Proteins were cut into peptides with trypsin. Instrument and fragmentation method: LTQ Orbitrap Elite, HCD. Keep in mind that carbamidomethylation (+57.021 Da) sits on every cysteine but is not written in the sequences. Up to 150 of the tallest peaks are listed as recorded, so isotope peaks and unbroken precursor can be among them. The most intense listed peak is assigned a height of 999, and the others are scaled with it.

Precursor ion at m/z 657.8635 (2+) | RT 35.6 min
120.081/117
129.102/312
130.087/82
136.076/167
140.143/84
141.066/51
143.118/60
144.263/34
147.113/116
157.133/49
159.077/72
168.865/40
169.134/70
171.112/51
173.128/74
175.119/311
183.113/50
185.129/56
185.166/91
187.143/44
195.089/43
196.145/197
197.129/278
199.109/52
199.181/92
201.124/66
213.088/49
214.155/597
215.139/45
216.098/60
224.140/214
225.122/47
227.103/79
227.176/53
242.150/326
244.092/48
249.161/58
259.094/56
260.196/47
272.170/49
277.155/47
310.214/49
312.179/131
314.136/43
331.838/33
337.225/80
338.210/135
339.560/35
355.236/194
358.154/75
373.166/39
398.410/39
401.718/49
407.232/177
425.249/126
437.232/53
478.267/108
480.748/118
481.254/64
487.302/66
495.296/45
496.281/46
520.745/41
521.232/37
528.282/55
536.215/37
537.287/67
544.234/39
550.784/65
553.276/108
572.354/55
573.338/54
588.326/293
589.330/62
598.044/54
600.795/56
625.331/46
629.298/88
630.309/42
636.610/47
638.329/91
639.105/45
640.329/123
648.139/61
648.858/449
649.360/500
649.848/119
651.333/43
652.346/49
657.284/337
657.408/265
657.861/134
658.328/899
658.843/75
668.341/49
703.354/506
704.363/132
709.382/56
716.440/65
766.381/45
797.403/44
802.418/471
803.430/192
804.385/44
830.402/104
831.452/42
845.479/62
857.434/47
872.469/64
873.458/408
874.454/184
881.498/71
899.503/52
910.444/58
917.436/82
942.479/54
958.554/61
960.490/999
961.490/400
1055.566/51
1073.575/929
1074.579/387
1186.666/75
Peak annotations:
  175.119 y1
  312.179 y2
  588.326 y4
  703.354 y5
  802.418 y6
  401.718 y6++
  873.458 y7
  437.232 y7++
  960.490 y8
  480.748 y8++
  1073.575 y9
  537.287 y9++
  1186.666 y10
  242.150 b2
  355.236 b3
  942.479 y8-H2O
  1055.566 y9-H2O
  528.282 y9-H2O++
  224.140 b2-H2O
  225.122 b2-NH3
  337.225 b3-H2O
  338.210 b3-NH3
  495.296 b5-H2O
  496.281 b5-NH3
  709.382 b7-H2O
  214.155 a2
  648.858 parent-H2O++
  657.861 parent++
  141.066 int. SA-H2O
  143.118 int. AV-CO
  159.077 int. SA
  171.112 int. AV
  173.128 int. LS-CO
  183.113 int. LS-H2O
  199.181 int. LL-CO
  201.124 int. LS
  227.176 int. LL
  249.161 int. YI-CO
  277.155 int. YI
  136.076 immonium Y
  481.254 y8++ 13C
  589.330 y4 13C
  649.360 parent-H2O++ 13C
  704.363 y5 13C
  874.454 y7 13C
  961.490 y8 13C
  1074.579 y9 13C
Top candidate: QLLSAVDYIHR
Est. probability: 99%
Modified residues: none; Molecular formula: C59H95N17O17; Intensity explained: 58%; Cleavages seen: 9 of 10; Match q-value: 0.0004; Measured neutral mass: 1313.712 Da; Residues whose order the peaks leave open: Y8-I9